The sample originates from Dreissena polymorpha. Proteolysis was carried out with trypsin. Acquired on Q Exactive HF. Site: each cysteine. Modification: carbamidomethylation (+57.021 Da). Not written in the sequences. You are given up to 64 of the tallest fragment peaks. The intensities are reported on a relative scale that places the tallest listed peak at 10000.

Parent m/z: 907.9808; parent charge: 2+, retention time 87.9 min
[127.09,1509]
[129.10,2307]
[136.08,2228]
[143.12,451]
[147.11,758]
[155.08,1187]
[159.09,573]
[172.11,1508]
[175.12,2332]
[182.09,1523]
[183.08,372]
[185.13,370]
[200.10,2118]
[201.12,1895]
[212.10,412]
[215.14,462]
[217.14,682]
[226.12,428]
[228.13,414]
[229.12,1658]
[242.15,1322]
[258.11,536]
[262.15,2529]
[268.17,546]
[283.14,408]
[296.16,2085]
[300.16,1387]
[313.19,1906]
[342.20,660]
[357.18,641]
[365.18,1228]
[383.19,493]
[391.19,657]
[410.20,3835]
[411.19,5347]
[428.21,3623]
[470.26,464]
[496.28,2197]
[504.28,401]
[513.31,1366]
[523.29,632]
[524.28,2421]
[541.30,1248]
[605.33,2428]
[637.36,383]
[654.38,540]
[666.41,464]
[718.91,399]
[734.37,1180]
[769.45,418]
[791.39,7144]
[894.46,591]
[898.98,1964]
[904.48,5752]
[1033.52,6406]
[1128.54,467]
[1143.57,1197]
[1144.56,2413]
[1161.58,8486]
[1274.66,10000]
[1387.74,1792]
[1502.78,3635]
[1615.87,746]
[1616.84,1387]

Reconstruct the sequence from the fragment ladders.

The uncharged mass of the precursor at m/z 907.9808 (2+) is 1813.947 Da.

y series (read from the C-terminus; start 19.018, water plus a proton):
y1 175.12: +156.10 = R
y2 262.15: +87.03 = S
y3 391.19: +129.04 = E
y4 504.28: +113.09 = L/I
y5 605.33: +101.05 = T
y6 734.37: +129.04 = E
y7 791.39: +57.02 = G
y8 904.48: +113.09 = L/I
y9 1033.52: +129.04 = E
y10 1161.58: +128.06 = Q
y11 1274.66: +113.08 = L/I
y12 1387.74: +113.08 = L/I
y13 1502.78: +115.04 = D
y14 1615.87: +113.09 = L/I
Mass difference, last y ion to MH+: 199.08 = a gap that could be A + Q

b series (read from the N-terminus; start 1.007, a proton):
b2 200.10: +199.09 = a gap that could be A + Q
b3 313.19: +113.09 = L/I
b4 428.21: +115.02 = D
b5 541.30: +113.09 = L/I
b6 654.38: +113.08 = L/I

Together the steps give {199.09}LDLLQELGETLESR, with each open stretch written as its mass. Any L could be I.

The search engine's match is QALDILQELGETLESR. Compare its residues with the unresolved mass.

QA weighs 199.096, for the gap of 199.09.
Its calculated mass is 1813.942 Da, and the precursor gives 1813.947.

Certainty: 0.99
Matched peaks: 1274.66 -> y11, 1161.58 -> y10, 791.39 -> y7, 1033.52 -> y9, 904.48 -> y8, 411.19 -> b4-NH3, 410.20 -> b4-H2O, 1502.78 -> y13, 428.21 -> b4, 262.15 -> y2, 605.33 -> y5, 524.28 -> b5-NH3, 1144.56 -> y10-NH3, 175.12 -> y1, 200.10 -> b2, 296.16 -> b3-NH3, 898.98 -> prec-H2O^2+, 313.19 -> b3, 201.12 -> int LD-CO, 1387.74 -> y12, 229.12 -> int LD, 182.09 -> b2-H2O, 172.11 -> a2, 300.16 -> int ALD, 513.31 -> a5, 242.15 -> int LQ, 541.30 -> b5, 1143.57 -> y10-H2O, 734.37 -> y6, 1615.87 -> y14, 342.20 -> int LDI, 391.19 -> y3, 523.29 -> b5-H2O, 894.46 -> b8-NH3, 654.38 -> b6, 258.11 -> int QE, 470.26 -> int DILQ, 215.14 -> int TL, 504.28 -> y4, 637.36 -> b6-NH3, 183.08 -> b2-NH3, 185.13 -> int AL